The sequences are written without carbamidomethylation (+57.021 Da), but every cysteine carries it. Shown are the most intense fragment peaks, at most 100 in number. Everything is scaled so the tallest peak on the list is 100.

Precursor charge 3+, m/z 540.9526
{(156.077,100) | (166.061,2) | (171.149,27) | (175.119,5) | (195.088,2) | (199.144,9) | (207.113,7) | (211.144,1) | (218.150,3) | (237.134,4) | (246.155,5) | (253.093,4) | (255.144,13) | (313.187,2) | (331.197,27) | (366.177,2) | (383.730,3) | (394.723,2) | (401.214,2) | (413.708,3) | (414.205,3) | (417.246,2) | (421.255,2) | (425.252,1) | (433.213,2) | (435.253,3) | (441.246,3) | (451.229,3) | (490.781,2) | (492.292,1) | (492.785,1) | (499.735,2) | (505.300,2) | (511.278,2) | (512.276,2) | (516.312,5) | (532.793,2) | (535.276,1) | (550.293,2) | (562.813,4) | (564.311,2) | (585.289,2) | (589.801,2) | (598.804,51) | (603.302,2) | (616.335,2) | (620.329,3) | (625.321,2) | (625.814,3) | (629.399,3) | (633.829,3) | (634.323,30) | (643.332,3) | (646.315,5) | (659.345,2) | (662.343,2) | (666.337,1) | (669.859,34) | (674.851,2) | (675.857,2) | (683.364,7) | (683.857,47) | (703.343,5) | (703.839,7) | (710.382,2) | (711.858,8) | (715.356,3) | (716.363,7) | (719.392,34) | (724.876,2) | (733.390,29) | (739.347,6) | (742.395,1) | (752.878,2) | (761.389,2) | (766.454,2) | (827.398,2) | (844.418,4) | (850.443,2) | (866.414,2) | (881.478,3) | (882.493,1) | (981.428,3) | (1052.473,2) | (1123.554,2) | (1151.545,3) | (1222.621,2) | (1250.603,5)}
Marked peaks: 156.077 (y1); 171.149 (a2); 199.144 (b2); 237.134 (y2-H2O); 255.144 (y2); 425.252 (y4); 435.253 (b8++); 535.276 (prec-NH3+++); 589.801 (b11-H2O++); 598.804 (b11++); 616.335 (b6); 625.321 (b12-H2O++); 625.814 (b12-NH3++); 634.323 (b12++); 674.851 (b13-H2O++); 683.857 (b13++); 703.343 (y13-NH3++); 703.839 (y13-NH3++ isotope); 711.858 (y13++); 724.876 (b14-NH3++); 733.390 (b14++); 752.878 (y14-NH3++); 761.389 (y14++); 1250.603 (b12-NH3)
Sequences that fit:
* VVSSSRPRPDDAVVH 99%
PTMs: none
Molecular formula: C68H113N23O23
Theoretical neutral mass: 1619.8380 Da
Error: -1.2 ppm
Matched intensity: 58%
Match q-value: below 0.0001
Neutral mass: 1619.836 Da
Order not fixed by the main ion series: S3-R6, P7-R8, P9-D11
Likely co-fragmented peptide: VVDHIVAQAK, charge 2, m/z 540.31; its peaks: 218.150 (y2); 417.246 (y4); 451.229 (b4); 516.312 (y5); 564.311 (b5); 629.399 (y6); 766.454 (y7); 881.478 (y8)

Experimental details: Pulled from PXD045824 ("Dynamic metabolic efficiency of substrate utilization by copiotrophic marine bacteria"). Species listed for the study: Alteromonas macleodii and Ruegeria pomeroyi DSS-3. Sample conditions: strain: DSS-3; material: cells; medium: acetate. Peptides were generated by digestion with trypsin. Instrument = Orbitrap Fusion.